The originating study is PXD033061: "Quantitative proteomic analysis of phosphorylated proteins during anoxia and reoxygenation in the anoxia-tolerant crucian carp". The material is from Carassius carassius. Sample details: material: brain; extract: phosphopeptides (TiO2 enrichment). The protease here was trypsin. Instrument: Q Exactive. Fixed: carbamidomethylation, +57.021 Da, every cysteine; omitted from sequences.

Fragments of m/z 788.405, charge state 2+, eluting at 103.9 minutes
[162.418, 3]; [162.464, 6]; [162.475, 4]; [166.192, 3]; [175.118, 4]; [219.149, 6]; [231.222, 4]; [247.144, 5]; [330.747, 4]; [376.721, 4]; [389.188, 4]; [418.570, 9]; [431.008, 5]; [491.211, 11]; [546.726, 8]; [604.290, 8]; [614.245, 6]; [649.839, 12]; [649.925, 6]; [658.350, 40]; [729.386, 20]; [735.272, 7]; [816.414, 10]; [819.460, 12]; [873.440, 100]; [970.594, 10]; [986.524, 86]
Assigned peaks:
175.12: y1
658.35: y6
729.39: y7
816.41: y8
873.44: y9
986.52: y10
247.14: b2
491.21: b4
219.15: a2
Candidates:
* VFEDVLGSAPEISGR (prob. 99%)
Mods: none | Formula: C69H110N18O24 | Explained intensity: 71% | Cleavages seen: 8 of 14 | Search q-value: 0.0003 | Measured neutral mass: 1574.795 Da